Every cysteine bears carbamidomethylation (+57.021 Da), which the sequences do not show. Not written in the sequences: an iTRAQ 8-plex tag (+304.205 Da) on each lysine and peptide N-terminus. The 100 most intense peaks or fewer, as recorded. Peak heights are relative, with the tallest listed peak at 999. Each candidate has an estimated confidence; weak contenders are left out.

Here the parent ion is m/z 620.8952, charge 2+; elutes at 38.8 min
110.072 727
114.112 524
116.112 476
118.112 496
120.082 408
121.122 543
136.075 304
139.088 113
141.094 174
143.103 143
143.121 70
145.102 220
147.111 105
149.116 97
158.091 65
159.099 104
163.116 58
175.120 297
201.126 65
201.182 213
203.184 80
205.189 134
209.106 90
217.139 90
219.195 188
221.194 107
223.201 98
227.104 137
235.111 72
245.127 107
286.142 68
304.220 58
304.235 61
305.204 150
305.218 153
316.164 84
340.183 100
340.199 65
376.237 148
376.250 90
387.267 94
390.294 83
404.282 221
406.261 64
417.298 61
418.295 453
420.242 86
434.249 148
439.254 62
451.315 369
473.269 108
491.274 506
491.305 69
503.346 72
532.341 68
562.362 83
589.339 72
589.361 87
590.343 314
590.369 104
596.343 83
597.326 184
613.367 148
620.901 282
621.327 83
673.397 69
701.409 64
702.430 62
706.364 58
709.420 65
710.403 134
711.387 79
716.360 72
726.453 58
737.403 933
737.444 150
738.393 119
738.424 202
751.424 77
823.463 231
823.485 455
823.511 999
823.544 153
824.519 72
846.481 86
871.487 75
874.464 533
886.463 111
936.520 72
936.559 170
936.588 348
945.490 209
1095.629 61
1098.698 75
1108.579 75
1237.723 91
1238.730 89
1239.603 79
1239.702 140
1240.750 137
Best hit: LPLPELVR
Chance of being right: 99%
Could also be: none found
Mods: only the fixed ones; Error: -8.0 ppm; Explained intensity: 27%; From protein: Triosephosphate isomerase (USP5, A0ABI7XRR2); Location: 550-557; Organism: Felis catus; Observed mass: 1239.776 Da
Ion assignments: 175.120 -> y1, 387.267 -> y3, 613.367 -> y5, 726.453 -> y6, 823.511 -> y7, 418.295 -> b1, 158.091 -> y1-NH3, 596.343 -> y5-NH3, 709.420 -> y6-NH3, 390.294 -> a1, 620.901 -> p++, 114.112 -> reporter ion, 116.112 -> reporter ion, 118.112 -> reporter ion, 121.122 -> reporter ion, 824.519 -> y7 isotope

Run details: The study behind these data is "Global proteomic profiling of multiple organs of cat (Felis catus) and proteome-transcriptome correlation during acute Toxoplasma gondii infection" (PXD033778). The specimen is from Felis catus. Recorded for this sample: time: 7 days post-infection. Proteolytic enzyme: trypsin. Which instrument? TripleTOF 5600.